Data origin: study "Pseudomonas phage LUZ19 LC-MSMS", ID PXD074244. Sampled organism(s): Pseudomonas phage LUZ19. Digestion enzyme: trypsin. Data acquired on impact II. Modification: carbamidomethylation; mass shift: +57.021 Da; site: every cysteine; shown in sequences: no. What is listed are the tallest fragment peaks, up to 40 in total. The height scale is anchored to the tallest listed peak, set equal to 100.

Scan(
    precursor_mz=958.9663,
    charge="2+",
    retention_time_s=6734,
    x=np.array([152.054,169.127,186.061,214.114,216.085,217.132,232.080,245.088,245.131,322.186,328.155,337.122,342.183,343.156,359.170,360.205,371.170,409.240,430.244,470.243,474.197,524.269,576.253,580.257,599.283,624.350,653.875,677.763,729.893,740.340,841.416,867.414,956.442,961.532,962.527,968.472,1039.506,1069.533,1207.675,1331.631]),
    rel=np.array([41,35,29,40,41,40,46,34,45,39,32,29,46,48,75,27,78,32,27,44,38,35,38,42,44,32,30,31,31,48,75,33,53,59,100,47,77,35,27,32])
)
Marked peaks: 245.131 is b2, 359.170 is b3, 409.240 is y3, 524.269 is y4, 867.414 is y8, 968.472 is y9, 1039.506 is y10
Proposed peptides:
#1 LMNVEYQATGATNDYVK, probability 90%
PTMs: none; Formula: C83H129N21O29S; Theoretical neutral mass: 1915.8986 Da; Backbone bonds with an ion: 7 of 16; Protein match: Major capsid protein (gp32, A9J7B7); Measured neutral mass: 1915.918 Da; Residues whose order the peaks leave open: L1-M2, V4-Q7, G10-N13, Y15-K17